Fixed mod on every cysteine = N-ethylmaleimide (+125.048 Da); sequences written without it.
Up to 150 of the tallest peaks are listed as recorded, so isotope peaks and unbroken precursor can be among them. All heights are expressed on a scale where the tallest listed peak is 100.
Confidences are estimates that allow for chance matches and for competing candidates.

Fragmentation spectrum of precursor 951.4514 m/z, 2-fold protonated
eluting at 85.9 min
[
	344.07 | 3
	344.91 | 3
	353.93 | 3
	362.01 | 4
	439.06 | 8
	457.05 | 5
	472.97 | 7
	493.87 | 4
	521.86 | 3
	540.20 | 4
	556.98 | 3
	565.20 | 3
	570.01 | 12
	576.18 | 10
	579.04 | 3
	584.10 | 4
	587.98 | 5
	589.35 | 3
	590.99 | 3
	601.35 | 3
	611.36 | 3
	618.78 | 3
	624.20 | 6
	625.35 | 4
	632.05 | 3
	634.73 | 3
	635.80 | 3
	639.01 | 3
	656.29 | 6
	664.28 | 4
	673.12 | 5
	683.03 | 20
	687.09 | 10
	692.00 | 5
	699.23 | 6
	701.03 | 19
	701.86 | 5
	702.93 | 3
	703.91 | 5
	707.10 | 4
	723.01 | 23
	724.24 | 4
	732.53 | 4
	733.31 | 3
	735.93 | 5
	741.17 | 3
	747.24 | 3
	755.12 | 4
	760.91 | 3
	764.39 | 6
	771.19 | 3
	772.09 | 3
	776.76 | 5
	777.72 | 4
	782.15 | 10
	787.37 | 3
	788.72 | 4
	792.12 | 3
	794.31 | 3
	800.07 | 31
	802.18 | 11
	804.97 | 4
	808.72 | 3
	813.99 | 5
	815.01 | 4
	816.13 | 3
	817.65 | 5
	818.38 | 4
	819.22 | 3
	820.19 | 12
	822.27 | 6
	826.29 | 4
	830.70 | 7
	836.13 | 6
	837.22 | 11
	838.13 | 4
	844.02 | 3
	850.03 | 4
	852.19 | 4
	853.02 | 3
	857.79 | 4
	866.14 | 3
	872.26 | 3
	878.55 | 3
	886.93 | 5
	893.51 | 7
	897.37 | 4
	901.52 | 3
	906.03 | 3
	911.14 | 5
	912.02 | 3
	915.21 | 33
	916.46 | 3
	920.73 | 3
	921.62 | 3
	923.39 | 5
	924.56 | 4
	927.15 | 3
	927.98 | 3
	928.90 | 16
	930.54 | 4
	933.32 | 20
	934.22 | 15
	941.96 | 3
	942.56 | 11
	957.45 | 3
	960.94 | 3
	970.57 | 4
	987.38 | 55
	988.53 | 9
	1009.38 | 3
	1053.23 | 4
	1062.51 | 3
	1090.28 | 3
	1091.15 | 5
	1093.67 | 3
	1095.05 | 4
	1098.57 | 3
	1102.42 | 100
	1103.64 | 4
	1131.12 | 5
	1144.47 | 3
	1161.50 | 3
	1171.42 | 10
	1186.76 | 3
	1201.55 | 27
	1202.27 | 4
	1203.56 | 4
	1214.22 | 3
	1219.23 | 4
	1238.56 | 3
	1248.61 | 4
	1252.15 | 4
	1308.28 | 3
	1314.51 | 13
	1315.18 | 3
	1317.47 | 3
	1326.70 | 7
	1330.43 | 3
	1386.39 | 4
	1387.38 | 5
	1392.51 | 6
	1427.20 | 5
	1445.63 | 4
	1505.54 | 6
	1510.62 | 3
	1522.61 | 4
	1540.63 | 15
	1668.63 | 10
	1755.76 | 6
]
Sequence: EVCMLVDPENATIQSK
Estimated probability: 99%
Modifications: only the fixed ones
Calculated monoisotopic mass: 1900.8911 Da
Intensity explained: 42%
Measured neutral mass: 1900.888 Da
Order not shown by the fragments: E1-V2, P8-A11, T12-I13, S15-K16
Marked peaks:
y10: 1102.42
y9: 987.38
b7: 915.21
b6: 800.07
y11: 1201.55
b5-H2O: 683.03
b5: 701.03
b13: 1540.63
y12: 1314.51
b4-H2O: 570.01
y14++: 837.22
precursor-H2O++: 942.56
b6-H2O: 782.15
y5: 576.18
b14: 1668.63
y9 isotope: 988.53
b3-H2O: 439.06
b5 isotope: 701.86
b4: 587.98
y13: 1445.63
b13-H2O: 1522.61
y3: 362.01
y3-H2O: 344.07

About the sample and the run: Proteolysis: trypsin. Note that the data were acquired on Orbitrap Fusion Lumos with CID fragmentation. Fragments were measured at unit resolution, so match them within 0.5 m/z.